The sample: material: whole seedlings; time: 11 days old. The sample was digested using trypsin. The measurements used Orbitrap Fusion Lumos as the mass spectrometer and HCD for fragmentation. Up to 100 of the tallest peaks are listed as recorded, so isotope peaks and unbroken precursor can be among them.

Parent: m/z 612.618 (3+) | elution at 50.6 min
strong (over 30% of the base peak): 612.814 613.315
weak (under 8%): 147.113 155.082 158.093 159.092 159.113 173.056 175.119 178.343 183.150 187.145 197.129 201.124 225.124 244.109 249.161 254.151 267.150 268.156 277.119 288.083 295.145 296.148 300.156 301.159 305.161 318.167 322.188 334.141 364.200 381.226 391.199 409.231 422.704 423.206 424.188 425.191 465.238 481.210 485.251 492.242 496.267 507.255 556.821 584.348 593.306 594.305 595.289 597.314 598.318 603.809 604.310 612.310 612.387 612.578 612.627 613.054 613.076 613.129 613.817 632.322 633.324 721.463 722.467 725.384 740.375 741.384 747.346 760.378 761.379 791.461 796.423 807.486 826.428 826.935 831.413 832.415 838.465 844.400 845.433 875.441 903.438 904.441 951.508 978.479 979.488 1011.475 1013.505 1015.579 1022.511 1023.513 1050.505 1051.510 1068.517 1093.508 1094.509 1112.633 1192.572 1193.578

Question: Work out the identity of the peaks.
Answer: 175.119 y1, 760.378 y6, 1093.508 y9, 288.083 b3, 597.314 y5, 831.413 y7, 1094.509 y9 isotope, 978.479 y8, 761.379 y6 isotope, 496.267 y4, 409.231 y3, 173.056 b2, 159.092 imm W, 832.415 y7 isotope, 1192.572 y10, 158.093 y1-17, 979.488 y8 isotope, 1193.578 y10 isotope, 598.318 y5 isotope

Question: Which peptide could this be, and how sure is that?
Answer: GDDLGWVDFAYTSPHR [99%]

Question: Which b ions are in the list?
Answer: b2 and b3.

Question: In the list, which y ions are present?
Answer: y1, y3, y4, y5, y6, y7, y8, y9 and y10.

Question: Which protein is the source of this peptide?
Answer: Protein STRICTOSIDINE SYNTHASE-LIKE 9 (SSL9, Q9M1J6), residues 80 to 95; the same sequence is also encoded elsewhere (other genes: 1).